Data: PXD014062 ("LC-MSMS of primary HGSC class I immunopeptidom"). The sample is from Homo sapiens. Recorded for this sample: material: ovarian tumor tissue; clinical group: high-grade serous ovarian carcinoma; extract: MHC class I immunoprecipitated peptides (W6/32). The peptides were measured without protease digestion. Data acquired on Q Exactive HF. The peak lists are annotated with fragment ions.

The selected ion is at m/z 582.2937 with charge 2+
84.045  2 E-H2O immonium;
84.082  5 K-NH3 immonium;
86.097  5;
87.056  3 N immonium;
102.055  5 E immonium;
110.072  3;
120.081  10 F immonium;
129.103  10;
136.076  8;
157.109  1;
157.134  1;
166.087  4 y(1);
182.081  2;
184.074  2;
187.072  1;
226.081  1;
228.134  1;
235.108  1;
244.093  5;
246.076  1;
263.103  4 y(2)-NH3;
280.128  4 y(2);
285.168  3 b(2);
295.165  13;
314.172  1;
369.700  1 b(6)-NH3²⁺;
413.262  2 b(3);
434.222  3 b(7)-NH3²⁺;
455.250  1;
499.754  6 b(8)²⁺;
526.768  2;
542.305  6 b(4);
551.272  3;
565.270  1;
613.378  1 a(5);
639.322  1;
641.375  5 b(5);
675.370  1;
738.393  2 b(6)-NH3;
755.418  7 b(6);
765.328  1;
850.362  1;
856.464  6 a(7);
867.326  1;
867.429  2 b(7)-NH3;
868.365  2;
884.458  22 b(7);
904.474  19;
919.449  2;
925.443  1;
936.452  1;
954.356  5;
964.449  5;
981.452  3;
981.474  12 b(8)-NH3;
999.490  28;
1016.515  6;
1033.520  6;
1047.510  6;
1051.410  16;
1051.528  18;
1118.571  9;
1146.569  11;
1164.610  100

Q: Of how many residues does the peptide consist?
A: Residue count: 9.

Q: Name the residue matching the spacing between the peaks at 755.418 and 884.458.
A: The separation is 129.040, consistent with glutamate (E) at residue mass 129.043.

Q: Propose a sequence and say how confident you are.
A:
1. RQKEVNENF [high, 99%]